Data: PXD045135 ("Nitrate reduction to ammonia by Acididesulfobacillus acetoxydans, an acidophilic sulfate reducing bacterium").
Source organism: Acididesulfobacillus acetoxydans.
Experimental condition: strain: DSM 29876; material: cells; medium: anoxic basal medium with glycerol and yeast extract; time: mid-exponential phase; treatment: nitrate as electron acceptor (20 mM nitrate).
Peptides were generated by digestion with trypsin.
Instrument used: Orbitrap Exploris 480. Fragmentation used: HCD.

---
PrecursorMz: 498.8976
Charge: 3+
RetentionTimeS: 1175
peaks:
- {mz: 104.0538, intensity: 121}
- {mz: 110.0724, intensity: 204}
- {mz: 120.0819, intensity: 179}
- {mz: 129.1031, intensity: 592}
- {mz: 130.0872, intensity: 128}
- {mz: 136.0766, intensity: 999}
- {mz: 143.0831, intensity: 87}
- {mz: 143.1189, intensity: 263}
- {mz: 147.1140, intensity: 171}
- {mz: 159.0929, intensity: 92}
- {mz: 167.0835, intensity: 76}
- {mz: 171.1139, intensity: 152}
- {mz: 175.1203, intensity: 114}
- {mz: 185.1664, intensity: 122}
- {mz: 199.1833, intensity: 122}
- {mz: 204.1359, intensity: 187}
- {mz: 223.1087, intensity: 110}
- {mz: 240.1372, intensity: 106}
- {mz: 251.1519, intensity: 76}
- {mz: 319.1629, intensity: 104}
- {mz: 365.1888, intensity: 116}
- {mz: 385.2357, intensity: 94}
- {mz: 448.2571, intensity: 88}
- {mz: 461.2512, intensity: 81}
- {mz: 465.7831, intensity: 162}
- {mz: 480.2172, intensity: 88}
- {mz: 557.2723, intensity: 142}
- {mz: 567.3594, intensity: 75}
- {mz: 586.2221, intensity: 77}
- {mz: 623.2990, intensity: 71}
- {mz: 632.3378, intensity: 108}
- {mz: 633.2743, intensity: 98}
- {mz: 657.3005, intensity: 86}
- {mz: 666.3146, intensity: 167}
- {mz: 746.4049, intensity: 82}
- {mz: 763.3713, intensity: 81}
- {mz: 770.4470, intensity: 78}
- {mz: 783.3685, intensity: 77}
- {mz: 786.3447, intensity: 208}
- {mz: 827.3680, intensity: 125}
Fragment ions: 147.1140 [y(1) +K], 204.1359 [y(2) +G], 319.1629 [y(3) +D], 557.2723 [y(9)++], 666.3146 [y(11)++ +SM], 129.1031 [y(1)-H2O], 130.0872 [y(1)-NH3], 365.1888 [y(6)-NH3++], 657.3005 [y(11)-H2O++], 223.1087 [a(2)], 104.0538 [M immonium], 110.0724 [H immonium], 136.0766 [Y immonium], 159.0929 [W immonium]
Candidates, best first:
1. YSMTEHQWIDGK: high
PTMs: none | Calculated mass: 1493.6609 Da | Precursor error: +6.7 ppm | Share of listed intensity explained: 53% | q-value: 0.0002 | Residues whose order the peaks leave open: S2-M3, T4-I9